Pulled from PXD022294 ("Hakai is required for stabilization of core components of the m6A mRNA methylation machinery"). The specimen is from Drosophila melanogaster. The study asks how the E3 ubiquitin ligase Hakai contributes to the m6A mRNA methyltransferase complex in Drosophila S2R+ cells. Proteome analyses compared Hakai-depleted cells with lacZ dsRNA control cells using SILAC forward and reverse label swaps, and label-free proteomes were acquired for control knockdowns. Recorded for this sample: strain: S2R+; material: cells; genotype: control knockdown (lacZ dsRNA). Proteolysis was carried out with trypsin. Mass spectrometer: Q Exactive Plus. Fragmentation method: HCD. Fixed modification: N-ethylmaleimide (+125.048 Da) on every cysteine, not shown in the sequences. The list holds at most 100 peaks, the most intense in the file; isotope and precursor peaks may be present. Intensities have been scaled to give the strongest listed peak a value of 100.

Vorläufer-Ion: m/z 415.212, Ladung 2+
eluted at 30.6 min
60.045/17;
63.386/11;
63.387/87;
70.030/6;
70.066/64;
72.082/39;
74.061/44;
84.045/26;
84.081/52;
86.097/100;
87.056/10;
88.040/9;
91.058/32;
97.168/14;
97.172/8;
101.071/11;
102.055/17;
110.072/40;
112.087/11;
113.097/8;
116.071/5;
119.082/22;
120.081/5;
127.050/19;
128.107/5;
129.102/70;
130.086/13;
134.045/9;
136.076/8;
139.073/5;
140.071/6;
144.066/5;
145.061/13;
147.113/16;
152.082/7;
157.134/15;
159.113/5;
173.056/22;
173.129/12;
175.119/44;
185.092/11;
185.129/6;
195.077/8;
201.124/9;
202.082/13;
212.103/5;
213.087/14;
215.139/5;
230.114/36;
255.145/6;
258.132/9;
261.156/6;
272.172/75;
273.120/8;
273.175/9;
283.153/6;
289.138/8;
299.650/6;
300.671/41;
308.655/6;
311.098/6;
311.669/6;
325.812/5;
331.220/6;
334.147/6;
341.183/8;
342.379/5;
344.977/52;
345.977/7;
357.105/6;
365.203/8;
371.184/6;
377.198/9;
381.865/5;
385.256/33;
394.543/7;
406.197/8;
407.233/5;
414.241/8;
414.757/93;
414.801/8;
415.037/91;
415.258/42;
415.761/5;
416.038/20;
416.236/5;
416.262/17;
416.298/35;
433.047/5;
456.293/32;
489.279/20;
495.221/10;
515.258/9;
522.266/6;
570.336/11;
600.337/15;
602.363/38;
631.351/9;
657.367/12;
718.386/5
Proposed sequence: GDSNAIPR - confident
Formula: C33H56N12O13
Neutral mass: 828.409 Da
Stretches of unproven order: G1-D2
Matched peaks: imm S at 60.045, imm P at 70.066, imm L/I at 86.097, imm N at 87.056, imm D at 88.040, imm R-NH3 at 112.087, a2 at 145.061, b2 at 173.056, y1 at 175.119, y2-NH3 at 255.145, y2 at 272.172, int. SNA at 273.120, y2 M+1 at 273.175, b4-NH3 at 357.105, y3 at 385.256, y4 at 456.293, y5 at 570.336, y6 at 657.367